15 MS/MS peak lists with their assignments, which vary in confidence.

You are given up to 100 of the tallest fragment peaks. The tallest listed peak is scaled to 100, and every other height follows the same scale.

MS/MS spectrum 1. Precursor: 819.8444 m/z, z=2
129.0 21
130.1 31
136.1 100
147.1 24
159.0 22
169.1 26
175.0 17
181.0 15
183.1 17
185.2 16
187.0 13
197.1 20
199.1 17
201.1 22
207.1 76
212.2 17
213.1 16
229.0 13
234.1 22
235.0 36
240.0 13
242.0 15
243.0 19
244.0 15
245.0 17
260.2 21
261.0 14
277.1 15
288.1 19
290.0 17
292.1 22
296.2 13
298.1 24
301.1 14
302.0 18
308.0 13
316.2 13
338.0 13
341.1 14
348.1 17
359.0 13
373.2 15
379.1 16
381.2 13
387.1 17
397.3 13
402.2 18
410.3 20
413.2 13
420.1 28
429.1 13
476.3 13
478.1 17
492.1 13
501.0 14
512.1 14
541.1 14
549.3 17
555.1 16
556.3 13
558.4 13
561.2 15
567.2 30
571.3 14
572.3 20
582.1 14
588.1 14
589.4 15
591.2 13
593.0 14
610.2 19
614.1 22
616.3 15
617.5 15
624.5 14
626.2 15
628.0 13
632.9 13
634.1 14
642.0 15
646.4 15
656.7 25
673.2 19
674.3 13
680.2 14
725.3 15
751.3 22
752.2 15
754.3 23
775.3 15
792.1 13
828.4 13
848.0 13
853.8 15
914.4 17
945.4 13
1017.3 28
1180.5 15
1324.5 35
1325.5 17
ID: AYGSY(ph)CYALFSVSK
Probability correct: 75%
Runners-up: AYGS(ph)YCYALFSVSK (prob. 20%)
The peaks do not settle the modification site.
Annotated peaks (first sequence): {"129.0": "y1-H2O", "130.1": "y1-NH3", "136.1": "Imm-Y", "147.1": "y1", "207.1": "a2", "234.1": "y2", "235.0": "b2", "292.1": "b3", "379.1": "b4", "402.2": "y4-H2O", "420.1": "y4", "567.2": "y5", "680.2": "y6", "751.3": "y7", "914.4": "y8", "1017.3": "y9"}

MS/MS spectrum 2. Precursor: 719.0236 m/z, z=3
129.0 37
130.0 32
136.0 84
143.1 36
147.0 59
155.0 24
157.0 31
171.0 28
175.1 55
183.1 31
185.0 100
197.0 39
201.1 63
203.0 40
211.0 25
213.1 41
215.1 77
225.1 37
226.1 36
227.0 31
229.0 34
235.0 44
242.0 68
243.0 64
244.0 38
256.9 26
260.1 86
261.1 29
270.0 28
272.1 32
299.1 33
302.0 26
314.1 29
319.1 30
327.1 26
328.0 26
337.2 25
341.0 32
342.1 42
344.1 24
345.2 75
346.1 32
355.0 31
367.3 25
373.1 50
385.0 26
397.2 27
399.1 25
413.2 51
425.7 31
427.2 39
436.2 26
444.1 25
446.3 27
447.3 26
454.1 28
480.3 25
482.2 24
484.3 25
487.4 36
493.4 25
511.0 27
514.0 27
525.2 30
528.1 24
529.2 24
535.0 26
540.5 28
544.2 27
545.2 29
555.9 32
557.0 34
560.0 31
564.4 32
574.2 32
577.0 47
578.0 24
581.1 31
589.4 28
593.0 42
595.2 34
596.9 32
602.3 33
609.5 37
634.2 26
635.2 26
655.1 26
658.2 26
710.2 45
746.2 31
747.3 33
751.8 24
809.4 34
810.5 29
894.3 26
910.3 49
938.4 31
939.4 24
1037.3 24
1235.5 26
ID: no reliable match

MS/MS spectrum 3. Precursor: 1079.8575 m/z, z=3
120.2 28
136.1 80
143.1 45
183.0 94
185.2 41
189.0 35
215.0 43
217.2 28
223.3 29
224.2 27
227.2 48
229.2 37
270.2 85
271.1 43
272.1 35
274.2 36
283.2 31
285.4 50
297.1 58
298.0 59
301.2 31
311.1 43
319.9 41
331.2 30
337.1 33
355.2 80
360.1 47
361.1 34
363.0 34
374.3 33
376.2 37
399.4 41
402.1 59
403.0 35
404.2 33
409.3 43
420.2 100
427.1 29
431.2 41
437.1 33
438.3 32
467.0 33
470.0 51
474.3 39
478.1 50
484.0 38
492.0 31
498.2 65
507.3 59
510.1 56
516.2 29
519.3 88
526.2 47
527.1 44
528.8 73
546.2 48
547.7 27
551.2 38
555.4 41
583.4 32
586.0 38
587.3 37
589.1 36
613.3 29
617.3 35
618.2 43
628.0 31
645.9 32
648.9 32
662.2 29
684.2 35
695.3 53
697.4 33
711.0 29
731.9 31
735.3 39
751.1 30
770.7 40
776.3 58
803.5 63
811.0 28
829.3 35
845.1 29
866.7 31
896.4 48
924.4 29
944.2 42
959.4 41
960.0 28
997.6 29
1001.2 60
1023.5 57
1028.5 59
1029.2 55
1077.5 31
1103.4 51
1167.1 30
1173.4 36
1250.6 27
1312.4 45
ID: no reliable match

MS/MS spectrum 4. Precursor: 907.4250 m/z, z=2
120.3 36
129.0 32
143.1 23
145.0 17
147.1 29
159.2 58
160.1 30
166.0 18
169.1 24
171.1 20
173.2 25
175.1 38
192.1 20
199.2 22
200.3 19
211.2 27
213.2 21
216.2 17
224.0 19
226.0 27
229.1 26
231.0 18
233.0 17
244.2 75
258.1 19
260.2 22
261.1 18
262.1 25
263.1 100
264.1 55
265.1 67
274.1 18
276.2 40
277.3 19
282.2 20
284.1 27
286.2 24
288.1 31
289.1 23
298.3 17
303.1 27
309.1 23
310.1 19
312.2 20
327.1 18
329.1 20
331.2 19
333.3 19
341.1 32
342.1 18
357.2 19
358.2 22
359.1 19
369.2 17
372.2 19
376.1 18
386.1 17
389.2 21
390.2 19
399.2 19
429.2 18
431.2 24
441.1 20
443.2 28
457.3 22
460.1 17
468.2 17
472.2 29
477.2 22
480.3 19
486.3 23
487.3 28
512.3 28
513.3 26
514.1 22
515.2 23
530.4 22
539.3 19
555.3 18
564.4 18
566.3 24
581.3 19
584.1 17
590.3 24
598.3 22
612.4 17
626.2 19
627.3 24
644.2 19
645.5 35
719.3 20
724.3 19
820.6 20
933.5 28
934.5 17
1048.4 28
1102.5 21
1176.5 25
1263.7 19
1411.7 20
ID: no peptide assigned

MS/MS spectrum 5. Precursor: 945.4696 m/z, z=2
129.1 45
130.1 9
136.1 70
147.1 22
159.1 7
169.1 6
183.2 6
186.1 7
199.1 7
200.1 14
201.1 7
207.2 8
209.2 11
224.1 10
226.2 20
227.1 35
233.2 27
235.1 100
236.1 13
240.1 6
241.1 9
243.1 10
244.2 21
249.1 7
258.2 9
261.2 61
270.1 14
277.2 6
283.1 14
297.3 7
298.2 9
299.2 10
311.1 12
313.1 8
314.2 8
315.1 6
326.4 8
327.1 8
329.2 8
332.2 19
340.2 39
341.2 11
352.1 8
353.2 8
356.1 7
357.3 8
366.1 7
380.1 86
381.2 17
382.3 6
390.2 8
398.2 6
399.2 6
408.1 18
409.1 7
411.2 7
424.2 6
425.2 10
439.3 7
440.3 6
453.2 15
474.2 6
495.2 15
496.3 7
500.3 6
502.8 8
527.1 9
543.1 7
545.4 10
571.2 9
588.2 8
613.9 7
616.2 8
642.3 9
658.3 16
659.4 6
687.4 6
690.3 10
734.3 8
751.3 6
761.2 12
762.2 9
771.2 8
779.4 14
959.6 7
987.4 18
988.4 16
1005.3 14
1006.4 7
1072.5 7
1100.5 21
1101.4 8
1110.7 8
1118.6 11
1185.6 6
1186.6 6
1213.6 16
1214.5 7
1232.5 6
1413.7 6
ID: ITQS(ph)PRY(ph)LILGRANK
Probability correct: 45%
Runners-up: IT(ph)QSPRY(ph)LILGRANK (prob. 30%); IT(ph)QS(ph)PRYLILGRANK (prob. 20%)
The peaks do not settle the modification site.
Annotated peaks (first sequence): {"129.1": "y1-H2O", "147.1": "y1", "243.1": "y2-H2O", "244.2": "y2-NH3", "261.2": "y2", "314.2": "y3-H2O", "332.2": "y3", "545.4": "y5", "642.3": "y10 2+", "658.3": "y6", "659.4": "y6 iso1", "1232.5": "b9"}

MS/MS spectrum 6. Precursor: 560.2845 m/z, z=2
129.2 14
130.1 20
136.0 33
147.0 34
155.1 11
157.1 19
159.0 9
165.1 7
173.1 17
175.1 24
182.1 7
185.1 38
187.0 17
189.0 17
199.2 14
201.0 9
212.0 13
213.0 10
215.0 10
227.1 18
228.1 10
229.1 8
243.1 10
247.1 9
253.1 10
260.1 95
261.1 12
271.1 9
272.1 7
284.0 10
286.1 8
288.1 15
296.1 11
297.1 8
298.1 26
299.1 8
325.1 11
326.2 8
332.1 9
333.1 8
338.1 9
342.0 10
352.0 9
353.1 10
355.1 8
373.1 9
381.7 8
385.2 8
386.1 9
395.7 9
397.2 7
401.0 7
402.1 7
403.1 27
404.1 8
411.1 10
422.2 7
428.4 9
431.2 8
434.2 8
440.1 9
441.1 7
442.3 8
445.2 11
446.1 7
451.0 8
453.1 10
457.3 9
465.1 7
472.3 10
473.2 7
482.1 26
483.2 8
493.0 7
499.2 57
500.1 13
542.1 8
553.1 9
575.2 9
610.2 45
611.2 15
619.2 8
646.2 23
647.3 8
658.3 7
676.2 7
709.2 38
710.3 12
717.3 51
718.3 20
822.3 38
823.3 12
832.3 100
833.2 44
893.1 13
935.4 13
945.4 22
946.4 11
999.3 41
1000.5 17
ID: ALLHT(ph)TDLR
Probability correct: 60%
Runners-up: ALLHTT(ph)DLR (prob. 35%)
The peaks do not settle the modification site.
Annotated peaks (first sequence): {"157.1": "a2", "175.1": "y1", "185.1": "b2", "260.1": "b5-H3PO4 2+", "271.1": "y2-NH3", "288.1": "y2", "298.1": "b3", "385.2": "y3-H2O", "386.1": "y3-NH3", "403.1": "y3", "404.1": "y3 iso1", "619.2": "b6-H3PO4", "717.3": "b6", "718.3": "b6 iso1", "822.3": "y6", "823.3": "y6 iso1", "832.3": "b7", "833.2": "b7 iso1", "935.4": "y7", "945.4": "b8", "946.4": "b8 iso1"}

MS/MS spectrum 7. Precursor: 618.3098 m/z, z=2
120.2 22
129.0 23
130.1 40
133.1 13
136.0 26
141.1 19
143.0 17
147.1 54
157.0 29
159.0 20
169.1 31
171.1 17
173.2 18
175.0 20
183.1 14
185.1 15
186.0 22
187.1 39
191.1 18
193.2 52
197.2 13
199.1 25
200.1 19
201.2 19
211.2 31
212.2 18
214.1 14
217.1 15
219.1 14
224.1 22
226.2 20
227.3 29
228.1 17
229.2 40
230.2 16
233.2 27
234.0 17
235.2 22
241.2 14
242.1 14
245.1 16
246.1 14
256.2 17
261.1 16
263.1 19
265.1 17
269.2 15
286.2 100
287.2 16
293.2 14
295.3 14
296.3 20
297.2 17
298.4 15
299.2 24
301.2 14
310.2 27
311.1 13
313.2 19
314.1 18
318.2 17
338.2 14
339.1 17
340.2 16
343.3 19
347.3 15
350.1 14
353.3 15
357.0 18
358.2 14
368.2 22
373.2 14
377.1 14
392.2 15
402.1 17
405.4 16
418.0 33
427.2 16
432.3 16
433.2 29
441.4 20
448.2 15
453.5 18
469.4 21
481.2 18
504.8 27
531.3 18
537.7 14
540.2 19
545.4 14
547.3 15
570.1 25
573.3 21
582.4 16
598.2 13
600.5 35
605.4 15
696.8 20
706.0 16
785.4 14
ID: unknown

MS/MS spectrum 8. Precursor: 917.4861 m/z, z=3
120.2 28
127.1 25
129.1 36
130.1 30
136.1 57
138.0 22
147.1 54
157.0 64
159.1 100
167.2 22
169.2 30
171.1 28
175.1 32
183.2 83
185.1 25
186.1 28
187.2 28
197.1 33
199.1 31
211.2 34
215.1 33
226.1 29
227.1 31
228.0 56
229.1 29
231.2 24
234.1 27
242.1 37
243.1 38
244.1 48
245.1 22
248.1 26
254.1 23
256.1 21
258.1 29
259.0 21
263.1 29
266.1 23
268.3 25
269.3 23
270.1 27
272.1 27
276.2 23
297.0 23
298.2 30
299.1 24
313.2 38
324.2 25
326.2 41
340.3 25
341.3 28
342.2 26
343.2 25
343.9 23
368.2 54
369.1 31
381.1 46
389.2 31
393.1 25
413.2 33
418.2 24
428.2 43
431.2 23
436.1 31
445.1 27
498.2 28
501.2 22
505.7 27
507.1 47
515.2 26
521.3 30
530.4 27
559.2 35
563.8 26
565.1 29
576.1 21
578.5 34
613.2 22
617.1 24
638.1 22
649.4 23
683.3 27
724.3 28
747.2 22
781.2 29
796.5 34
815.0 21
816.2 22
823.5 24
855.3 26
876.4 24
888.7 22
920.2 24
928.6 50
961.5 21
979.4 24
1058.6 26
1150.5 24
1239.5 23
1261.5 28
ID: unknown

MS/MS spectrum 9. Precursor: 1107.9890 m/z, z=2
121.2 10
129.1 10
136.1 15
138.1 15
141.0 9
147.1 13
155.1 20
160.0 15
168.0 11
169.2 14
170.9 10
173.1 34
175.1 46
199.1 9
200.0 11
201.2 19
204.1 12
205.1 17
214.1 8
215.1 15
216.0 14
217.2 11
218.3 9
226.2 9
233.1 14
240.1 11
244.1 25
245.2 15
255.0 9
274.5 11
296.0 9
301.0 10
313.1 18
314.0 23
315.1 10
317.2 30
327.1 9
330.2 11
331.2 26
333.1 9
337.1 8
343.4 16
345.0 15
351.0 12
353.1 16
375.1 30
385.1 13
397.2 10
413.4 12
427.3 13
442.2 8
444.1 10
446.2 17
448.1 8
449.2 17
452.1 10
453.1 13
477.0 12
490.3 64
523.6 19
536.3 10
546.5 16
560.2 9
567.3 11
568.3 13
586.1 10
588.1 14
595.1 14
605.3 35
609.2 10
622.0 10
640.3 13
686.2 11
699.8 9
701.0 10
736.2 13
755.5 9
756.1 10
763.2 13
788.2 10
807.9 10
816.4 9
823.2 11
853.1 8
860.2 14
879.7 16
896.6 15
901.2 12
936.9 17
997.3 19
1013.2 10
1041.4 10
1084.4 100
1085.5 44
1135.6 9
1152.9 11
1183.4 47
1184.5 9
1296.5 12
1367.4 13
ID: unassigned

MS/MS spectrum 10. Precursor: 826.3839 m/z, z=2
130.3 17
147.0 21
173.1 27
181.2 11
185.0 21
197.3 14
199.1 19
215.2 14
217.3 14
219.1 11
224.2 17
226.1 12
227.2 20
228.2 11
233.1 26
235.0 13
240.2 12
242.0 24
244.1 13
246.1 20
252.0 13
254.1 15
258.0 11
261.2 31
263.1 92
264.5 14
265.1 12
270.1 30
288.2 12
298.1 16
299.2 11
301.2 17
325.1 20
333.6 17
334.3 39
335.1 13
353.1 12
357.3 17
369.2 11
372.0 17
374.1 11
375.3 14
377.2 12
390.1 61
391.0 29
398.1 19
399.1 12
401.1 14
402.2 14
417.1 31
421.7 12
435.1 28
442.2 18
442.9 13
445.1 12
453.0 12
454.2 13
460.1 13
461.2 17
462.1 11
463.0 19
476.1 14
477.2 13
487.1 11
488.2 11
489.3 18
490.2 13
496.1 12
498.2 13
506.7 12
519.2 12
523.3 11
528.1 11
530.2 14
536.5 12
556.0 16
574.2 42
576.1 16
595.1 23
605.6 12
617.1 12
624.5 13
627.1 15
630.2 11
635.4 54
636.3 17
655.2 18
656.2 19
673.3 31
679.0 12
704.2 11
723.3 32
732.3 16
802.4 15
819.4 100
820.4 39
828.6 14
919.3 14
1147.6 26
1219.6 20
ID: no reliable match

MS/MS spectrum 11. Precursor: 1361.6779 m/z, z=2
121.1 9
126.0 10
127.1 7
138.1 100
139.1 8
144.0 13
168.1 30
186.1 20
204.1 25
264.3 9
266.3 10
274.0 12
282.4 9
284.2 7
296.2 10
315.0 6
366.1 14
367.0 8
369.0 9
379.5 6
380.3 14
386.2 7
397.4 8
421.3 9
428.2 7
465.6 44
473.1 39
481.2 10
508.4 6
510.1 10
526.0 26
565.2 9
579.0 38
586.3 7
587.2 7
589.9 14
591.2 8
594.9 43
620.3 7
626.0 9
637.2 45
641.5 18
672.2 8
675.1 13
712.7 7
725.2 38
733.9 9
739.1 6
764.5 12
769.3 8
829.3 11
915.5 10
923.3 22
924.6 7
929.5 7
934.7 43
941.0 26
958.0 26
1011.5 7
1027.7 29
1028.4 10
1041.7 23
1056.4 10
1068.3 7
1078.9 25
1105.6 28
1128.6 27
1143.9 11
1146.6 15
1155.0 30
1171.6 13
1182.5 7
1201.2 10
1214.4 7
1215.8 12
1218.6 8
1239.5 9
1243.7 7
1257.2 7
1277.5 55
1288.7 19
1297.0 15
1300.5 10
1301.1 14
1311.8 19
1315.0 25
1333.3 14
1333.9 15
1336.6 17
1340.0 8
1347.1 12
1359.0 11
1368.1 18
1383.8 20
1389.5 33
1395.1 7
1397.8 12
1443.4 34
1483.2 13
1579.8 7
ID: none found

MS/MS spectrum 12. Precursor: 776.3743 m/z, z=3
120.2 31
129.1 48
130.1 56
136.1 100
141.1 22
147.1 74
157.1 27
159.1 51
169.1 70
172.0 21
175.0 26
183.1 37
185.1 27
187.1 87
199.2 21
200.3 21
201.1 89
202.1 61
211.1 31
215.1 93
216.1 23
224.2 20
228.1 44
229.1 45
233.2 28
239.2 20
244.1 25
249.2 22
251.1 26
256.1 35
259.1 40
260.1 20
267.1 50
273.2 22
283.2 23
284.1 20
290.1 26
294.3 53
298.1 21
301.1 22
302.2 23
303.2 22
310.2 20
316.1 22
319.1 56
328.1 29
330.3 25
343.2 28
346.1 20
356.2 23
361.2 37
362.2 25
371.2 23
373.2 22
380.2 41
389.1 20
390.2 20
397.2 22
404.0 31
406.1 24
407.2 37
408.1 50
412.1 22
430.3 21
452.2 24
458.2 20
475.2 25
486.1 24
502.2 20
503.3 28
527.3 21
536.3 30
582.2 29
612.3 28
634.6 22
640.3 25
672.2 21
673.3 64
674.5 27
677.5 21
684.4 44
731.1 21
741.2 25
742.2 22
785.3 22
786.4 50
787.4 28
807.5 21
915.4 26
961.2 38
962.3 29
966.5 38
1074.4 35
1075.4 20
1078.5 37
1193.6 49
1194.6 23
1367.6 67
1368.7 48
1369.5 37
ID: no reliable match

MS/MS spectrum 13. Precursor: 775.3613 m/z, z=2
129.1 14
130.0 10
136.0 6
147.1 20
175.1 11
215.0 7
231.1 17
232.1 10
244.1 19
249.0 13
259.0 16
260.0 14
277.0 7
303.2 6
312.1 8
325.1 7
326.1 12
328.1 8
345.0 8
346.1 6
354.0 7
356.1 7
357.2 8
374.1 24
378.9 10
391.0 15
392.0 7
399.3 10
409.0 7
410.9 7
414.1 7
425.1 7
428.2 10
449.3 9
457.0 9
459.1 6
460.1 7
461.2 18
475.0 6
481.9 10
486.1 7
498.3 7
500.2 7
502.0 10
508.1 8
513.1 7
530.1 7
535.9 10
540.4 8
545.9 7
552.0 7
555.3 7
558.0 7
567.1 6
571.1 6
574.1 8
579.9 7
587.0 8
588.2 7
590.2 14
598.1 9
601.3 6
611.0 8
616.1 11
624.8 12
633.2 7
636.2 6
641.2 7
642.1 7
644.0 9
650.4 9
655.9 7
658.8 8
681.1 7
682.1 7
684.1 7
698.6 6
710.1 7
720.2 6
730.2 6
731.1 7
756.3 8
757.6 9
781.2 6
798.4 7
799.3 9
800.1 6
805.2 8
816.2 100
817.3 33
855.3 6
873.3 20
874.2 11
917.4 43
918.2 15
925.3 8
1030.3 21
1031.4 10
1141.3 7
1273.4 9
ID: Y(ph)FSGPAITLENTR at M+1
Probability correct: 98%
Mods: phosphorylation on Y1 | Theoretical neutral mass: 1547.7021 Da | Explained intensity: 26%
Annotated peaks: {"175.1": "y1", "259.0": "y2-NH3", "391.0": "b2", "460.1": "b3-H2O", "816.2": "b7", "817.3": "b7 iso1", "917.4": "y8", "918.2": "y8 iso1", "1030.3": "b9", "1031.4": "b9 iso1", "1273.4": "b11"}

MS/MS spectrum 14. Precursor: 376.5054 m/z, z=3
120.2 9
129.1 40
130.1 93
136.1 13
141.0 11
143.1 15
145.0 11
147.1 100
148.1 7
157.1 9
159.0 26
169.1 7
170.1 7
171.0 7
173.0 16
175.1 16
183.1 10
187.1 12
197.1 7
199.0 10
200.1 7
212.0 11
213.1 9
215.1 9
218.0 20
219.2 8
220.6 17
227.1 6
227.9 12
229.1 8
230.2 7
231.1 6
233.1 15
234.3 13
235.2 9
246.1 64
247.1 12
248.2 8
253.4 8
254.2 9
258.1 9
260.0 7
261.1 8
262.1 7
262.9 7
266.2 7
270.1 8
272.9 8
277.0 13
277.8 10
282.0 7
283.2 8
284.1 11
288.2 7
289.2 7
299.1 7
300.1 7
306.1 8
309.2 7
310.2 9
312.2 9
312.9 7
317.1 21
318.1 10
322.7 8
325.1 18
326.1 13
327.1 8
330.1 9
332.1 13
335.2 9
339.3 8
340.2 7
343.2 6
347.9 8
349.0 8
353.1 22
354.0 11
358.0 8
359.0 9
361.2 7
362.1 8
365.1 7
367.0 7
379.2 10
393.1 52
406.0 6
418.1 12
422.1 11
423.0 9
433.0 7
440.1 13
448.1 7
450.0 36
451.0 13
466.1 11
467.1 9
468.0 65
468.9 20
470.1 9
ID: unassigned

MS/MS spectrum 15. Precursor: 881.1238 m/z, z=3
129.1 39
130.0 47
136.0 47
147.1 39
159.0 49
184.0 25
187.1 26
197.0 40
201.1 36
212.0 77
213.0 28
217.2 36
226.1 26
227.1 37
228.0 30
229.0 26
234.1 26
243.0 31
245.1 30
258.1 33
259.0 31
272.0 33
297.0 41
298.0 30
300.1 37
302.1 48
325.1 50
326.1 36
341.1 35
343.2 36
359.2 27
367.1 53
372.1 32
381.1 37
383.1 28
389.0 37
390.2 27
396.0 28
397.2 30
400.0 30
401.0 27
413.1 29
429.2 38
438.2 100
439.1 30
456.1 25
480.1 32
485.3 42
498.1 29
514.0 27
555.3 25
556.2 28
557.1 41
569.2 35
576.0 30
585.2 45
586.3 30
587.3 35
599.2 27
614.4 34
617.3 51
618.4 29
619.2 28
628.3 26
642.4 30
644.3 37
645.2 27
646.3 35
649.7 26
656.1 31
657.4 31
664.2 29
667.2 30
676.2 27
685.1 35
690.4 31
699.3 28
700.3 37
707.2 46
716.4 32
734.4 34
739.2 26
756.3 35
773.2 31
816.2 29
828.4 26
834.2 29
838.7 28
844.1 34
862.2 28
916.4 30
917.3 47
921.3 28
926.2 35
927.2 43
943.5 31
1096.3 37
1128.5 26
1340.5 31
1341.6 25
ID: EAGNINTSLLTLGKCINVLKNS(ph)EK at M+2
Probability correct: 80%
Runners-up: EAGNIN(deam)TSLLTLGKCINVLKNS(ph)EK at M+1 (prob. 15%)
The 1 Da shift has two readings: isotope or deamidation.
Annotated peaks (first sequence): {"129.1": "y1-H2O", "147.1": "y1", "201.1": "b2", "258.1": "b3", "372.1": "b4", "485.3": "b5", "514.0": "y9-H3PO4 2+", "557.1": "y4", "587.3": "y5-H3PO4", "599.2": "b6", "614.4": "b12 2+ or y10 2+", "667.2": "y5-H2O", "685.1": "y5", "700.3": "b7", "707.2": "b14 2+ or y12 2+", "921.3": "b18 2+ or y17-H3PO4 2+", "927.2": "y16 2+"}

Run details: Sample species: Mus musculus. These spectra were measured on Orbitrap Fusion Lumos. The fragment scans are low resolution (about ±0.5 m/z).